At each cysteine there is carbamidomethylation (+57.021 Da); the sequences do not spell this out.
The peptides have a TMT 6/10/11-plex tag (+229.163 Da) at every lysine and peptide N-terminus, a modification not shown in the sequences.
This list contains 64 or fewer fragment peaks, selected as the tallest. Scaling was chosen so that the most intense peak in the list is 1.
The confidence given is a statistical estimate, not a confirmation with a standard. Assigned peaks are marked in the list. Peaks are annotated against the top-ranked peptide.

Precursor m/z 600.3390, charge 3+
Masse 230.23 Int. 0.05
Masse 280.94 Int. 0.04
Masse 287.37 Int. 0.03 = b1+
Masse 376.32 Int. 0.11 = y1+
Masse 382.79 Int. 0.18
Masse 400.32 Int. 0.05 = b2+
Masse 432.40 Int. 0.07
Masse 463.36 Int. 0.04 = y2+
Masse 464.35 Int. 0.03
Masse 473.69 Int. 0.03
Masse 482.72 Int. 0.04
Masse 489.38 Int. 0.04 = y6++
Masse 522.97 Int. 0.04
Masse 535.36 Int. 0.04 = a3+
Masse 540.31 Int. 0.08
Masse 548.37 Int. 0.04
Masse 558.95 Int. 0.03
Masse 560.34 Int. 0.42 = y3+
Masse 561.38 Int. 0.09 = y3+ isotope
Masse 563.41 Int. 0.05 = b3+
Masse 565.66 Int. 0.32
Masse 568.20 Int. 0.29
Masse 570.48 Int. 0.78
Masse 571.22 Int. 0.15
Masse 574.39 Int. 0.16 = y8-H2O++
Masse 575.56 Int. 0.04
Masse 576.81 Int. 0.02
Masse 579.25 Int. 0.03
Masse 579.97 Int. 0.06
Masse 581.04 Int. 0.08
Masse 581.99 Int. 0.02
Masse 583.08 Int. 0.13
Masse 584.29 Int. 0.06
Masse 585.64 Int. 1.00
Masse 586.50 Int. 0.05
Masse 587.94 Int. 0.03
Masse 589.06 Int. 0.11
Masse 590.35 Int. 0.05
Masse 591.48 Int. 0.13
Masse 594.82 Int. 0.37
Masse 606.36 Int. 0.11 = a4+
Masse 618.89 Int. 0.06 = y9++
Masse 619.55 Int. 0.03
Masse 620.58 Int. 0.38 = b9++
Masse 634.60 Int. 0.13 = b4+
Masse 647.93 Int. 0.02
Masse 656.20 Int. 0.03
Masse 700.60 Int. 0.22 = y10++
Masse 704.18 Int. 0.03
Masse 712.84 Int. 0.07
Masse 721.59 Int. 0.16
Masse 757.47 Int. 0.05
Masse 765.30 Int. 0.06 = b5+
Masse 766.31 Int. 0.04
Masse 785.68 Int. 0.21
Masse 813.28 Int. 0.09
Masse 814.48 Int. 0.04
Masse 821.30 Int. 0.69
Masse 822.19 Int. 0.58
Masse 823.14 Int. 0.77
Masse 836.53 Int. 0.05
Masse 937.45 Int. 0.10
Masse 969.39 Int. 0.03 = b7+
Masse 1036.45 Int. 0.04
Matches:
1. GIYAMGFNRPSK (confidence 99%)
Modified residues: only the fixed ones
Molecular formula: C76[13C]8H133N19[15N]2O20S
Calculated monoisotopic mass: 1797.9966 Da
Error: -0.8 ppm
Share of listed intensity explained: 22%
Cleavages seen: 10 of 11
Measured neutral mass: 1797.995 Da
Residues the ladder does not order: N8-R9

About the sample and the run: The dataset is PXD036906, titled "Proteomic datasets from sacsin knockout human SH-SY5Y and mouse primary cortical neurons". This one is from Mus musculus. Protein digestion was performed with trypsin. MS/MS fragmentation: CID. Fragment tolerance: 0.5 m/z.